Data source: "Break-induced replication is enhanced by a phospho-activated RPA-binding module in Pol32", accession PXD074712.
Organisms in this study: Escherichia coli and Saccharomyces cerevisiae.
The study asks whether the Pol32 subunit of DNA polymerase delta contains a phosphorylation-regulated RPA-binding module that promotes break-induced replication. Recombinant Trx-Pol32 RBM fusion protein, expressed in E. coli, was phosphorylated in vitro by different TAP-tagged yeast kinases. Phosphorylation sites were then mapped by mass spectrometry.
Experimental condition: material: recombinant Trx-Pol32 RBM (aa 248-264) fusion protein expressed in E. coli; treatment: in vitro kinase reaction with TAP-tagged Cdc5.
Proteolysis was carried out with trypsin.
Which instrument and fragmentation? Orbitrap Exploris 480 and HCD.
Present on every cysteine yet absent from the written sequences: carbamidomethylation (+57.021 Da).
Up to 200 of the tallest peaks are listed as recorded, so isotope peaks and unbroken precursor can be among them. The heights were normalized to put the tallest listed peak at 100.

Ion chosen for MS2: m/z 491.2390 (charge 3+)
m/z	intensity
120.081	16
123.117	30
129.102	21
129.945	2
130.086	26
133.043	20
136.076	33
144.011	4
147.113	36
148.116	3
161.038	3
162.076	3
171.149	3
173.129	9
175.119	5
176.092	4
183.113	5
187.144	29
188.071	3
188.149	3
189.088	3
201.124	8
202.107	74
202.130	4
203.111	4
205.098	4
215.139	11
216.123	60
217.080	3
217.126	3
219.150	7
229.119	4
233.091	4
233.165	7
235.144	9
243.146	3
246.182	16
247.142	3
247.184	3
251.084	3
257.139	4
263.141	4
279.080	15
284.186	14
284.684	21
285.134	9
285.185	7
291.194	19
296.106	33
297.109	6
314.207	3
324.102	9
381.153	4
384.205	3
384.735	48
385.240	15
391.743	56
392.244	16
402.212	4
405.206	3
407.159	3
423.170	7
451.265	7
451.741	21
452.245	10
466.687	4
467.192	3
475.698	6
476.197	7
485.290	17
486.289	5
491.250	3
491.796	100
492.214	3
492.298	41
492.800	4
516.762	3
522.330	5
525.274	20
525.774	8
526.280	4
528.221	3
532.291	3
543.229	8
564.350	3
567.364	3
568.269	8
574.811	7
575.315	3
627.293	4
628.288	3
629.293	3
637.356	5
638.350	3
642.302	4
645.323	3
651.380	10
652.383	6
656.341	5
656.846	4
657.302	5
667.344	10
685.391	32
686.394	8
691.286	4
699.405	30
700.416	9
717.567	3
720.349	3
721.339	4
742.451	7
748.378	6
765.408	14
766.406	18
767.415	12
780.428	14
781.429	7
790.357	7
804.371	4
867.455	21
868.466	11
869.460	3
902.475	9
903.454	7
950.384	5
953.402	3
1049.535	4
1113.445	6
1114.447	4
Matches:
#1 CYVFHQDYIVK (99%)
Mods: only the fixed ones
Calculated mass: 1470.6966 Da
Intensity explained: 28%
Backbone bonds with an ion: 10 of 10
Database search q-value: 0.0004
Specificity: one end was not made by the enzyme
Residues the ladder does not order: none
Assignments:
  120.081 imm. F
  129.102 y(1)-H2O
  130.086 y(1)-NH3
  133.043 a(1)
  136.076 imm. Y
  147.113 y(1)
  148.116 y(1) isotope
  246.182 y(2)
  247.184 y(2) isotope
  296.106 a(2)
  297.109 a(2) isotope
  324.102 b(2)
  381.153 int. HQD
  384.205 int. VFH
  407.159 int. QDY
  423.170 b(3)
  451.741 y(7)++
  452.245 y(7)++ isotope
  466.687 b(7)-H2O++
  467.192 b(7)-H2O++ isotope
  475.698 b(7)++
  476.197 b(7)++ isotope
  491.250 int. DYIV
  516.762 y(8)-NH3++
  522.330 y(4)
  525.274 y(8)++
  525.774 y(8)++ isotope
  526.280 y(8)++ 2nd isotope
  528.221 int. FHQD
  574.811 y(9)++
  575.315 y(9)++ isotope
  637.356 y(5)
  656.341 y(10)++
  656.846 y(10)++ isotope
  765.408 y(6)
  902.475 y(7)
  950.384 b(7)
  1049.535 y(8)
  1113.445 b(8)
  1114.447 b(8) isotope